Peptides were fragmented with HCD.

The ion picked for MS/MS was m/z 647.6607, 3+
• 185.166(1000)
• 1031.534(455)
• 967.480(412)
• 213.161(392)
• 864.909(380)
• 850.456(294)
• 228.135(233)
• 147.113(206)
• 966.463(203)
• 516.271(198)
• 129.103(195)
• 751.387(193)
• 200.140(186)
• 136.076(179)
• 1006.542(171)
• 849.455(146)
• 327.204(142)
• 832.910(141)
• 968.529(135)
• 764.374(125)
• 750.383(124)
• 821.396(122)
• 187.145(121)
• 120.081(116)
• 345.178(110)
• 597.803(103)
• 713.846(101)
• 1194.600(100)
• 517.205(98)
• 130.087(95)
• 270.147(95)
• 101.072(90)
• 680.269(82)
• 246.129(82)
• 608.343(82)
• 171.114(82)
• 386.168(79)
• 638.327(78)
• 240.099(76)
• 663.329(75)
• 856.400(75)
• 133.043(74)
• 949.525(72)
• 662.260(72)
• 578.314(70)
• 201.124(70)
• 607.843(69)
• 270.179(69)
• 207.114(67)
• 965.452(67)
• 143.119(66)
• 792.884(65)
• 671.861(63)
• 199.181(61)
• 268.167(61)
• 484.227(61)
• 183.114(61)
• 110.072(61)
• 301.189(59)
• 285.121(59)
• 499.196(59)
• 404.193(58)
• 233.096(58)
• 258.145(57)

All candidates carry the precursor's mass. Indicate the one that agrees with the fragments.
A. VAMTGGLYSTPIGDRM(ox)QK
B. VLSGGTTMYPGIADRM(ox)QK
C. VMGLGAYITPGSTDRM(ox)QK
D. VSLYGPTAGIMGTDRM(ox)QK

B
b and y ions matched: 3 for A, 13 for B, 2 for C and 3 for D.

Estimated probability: 99%
Assignments:
  101.072 imm. Q
  129.103 y1-H2O
  130.087 y1-NH3
  136.076 imm. Y
  143.119 internal-GI-CO
  147.113 y1
  171.114 internal-GI
  183.114 internal-LS-H2O
  185.166 a2
  201.124 internal-LS
  213.161 b2
  233.096 internal-TM
  258.145 y2-NH3
  268.167 internal-PGI
  516.271 y9++
  578.314 y4
  597.803 y10++
  663.329 y11++
  713.846 y12++
  751.387 b15-H2O++
  764.374 y6
  792.884 y14++
  821.396 y15++
  832.910 y16-CH4SO++
  856.400 y16-NH3++
  864.909 y16++
  1031.534 y9
  1194.600 y10